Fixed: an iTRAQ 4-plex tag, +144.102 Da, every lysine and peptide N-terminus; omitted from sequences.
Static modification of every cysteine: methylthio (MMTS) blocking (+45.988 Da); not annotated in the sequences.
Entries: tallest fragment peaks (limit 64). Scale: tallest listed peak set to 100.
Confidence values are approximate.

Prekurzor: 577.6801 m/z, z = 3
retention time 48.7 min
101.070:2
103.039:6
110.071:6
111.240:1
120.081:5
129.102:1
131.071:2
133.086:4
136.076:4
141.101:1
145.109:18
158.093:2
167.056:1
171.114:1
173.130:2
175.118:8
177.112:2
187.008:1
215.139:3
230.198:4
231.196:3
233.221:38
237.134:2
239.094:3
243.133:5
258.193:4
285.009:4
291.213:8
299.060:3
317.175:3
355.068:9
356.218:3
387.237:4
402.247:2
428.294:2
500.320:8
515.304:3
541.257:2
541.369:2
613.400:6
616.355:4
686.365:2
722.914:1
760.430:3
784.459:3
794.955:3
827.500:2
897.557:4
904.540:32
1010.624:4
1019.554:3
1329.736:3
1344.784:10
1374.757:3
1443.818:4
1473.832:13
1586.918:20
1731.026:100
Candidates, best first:
#1 IELLVDKTENLR, 0.99
Mods: only the fixed ones | Precursor error: +0.2 ppm | Bonds covered: 9 of 11 | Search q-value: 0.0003 | Observed mass: 1730.018 Da | Order not shown by the fragments: K7-E9
Explained peaks: 145.109 (whole tag), 158.093 (y1-NH3), 175.118 (y1), 230.198 (a1), 258.193 (b1), 356.218 (int(ELL)), 387.237 (b2), 402.247 (y3), 500.320 (b3), 613.400 (b4), 616.355 (y9²⁺), 827.500 (b6), 904.540 (y6), 1019.554 (y7), 1344.784 (y10), 1443.818 (b10), 1473.832 (y11), 1731.026 (precursor)

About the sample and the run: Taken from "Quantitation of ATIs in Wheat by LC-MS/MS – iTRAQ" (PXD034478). The study's record names Triticum aestivum and Triticum turgidum subsp. durum. The sample: material: wholemeal flour (grain); extract: total extractable protein (50% 1-propanol, Tris-HCl, DTT), tryptic peptides; itraq mix: control cultivar (114, 116) and ATI-silenced line (115, 117). Cleaved with trypsin. Instrument for these spectra: Q Exactive HF.